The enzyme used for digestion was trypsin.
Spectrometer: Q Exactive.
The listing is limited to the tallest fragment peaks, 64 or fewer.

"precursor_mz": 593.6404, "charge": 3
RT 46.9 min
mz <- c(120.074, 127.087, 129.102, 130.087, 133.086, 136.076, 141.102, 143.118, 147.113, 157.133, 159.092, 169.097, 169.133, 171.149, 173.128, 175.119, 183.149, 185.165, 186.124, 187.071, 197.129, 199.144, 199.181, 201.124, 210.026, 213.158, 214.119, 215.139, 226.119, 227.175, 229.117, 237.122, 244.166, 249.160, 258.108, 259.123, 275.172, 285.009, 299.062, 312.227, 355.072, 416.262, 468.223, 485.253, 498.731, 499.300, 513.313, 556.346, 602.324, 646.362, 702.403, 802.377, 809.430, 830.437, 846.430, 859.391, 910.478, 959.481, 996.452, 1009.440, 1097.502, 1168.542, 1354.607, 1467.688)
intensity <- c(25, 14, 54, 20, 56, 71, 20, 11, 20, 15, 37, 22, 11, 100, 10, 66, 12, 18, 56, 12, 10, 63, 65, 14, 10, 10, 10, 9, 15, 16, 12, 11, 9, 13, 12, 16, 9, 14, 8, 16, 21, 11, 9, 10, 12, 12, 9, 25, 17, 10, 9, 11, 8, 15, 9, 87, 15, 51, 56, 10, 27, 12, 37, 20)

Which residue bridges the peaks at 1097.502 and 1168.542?
Gap 71.040: alanine (A), residue mass 71.037.

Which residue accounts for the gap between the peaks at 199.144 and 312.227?
A residue mass of 113.084, that of leucine or isoleucine (L/I), matches the observed gap of 113.083.

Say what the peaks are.
136.076 -> immonium Y, 171.149 -> a2, 175.119 -> y1, 199.144 -> b2, 258.108 -> int GEA, 312.227 -> b3, 468.223 -> y3-NH3, 485.253 -> y3, 498.731 -> y8++, 802.377 -> y6, 859.391 -> y7, 996.452 -> y8, 1097.502 -> y9, 1168.542 -> y10, 1354.607 -> y12, 1467.688 -> y13

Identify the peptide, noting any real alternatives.
VVLLGEATHGTSEFYR [firm, 99%]

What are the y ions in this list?
y1, y3, y6, y7, y8, y9, y10, y12 and y13.